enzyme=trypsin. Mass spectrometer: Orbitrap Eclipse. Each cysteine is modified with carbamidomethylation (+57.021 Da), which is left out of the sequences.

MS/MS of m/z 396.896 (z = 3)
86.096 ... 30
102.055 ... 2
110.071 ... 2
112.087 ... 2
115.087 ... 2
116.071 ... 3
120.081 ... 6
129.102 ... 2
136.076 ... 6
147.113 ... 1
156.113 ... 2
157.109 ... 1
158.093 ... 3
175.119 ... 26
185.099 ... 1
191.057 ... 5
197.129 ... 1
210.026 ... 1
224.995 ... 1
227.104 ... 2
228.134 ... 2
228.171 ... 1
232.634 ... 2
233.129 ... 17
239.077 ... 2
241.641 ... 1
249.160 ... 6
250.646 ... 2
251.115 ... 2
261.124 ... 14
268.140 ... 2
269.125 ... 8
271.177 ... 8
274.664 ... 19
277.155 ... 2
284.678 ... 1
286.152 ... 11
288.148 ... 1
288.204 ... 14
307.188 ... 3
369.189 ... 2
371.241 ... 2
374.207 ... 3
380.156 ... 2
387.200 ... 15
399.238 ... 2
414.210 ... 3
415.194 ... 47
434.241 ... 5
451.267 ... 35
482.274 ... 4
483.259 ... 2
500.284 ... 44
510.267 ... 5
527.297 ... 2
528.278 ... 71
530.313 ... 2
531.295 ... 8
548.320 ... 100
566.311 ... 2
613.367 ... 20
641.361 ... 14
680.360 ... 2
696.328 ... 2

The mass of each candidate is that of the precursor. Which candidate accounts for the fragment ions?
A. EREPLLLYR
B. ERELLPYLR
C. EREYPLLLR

Candidate B.

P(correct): 0.99
Assigned peaks: imm(L/I) (86.096) | a(1) (102.055) | imm(R-NH3) (112.087) | imm(Y) (136.076) | y(1)-H2O (157.109) | y(1)-NH3 (158.093) | y(1) (175.119) | int PY-CO (233.129) | int YL-CO (249.160) | int PY (261.124) | b(2)-H2O (268.140) | b(2)-NH3 (269.125) | y(2)-NH3 (271.177) | y(4)^2 (274.664) | int YL (277.155) | b(2) (286.152) | y(2) (288.204) | int LPY (374.207) | a(3) (387.200) | int REL (399.238) | b(3) (415.194) | y(3)-NH3 (434.241) | y(3) (451.267) | a(4) (500.284) | b(4)-H2O (510.267) | b(4) (528.278) | y(4)-H2O (530.313) | y(4)-NH3 (531.295) | y(4) (548.320) | a(5) (613.367) | b(5) (641.361)